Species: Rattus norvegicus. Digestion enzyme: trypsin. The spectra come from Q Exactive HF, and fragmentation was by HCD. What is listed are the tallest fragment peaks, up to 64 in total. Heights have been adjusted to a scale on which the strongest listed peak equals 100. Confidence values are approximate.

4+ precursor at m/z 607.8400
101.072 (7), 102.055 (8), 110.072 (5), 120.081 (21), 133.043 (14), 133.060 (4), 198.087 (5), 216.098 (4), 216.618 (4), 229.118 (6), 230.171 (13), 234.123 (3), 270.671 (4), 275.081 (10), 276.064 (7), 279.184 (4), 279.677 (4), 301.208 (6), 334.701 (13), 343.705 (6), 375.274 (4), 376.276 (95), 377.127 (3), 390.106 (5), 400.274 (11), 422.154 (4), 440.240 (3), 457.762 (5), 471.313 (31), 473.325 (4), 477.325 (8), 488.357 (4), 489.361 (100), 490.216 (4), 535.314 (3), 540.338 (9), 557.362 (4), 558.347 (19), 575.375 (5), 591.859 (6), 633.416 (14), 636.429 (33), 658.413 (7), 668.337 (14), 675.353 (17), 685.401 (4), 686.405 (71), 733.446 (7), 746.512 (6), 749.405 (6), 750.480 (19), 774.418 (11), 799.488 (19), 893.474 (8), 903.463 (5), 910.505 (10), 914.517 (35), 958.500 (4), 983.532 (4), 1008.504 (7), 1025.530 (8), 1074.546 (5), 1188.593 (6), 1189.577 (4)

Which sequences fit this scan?
1. (+229.16)-TGETGVEETILEGHLGVTK(+229.16) (confident, 99%)

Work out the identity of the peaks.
{"376.276": "y(1)", "477.325": "y(2)", "633.416": "y(4)", "535.314": "y(8) 2+", "591.859": "y(9) 2+", "675.353": "b(5)", "774.418": "b(6)", "903.463": "b(7)", "102.055": "immonium E", "110.072": "immonium H", "230.171": "whole tag"}
Probably co-isolated: (+229.16)-AVASQLDC(+57.02)NFLK(+229.16) (3+, m/z 608.68): b(2) 400.274, b(3) 471.313, y(2) 489.361, b(4) 558.347, y(3) 636.429, b(5) 686.405, b(6) 799.488, y(5) 910.505, b(7) 914.517, y(6) 1025.530, b(8) 1074.546, b(9) 1188.593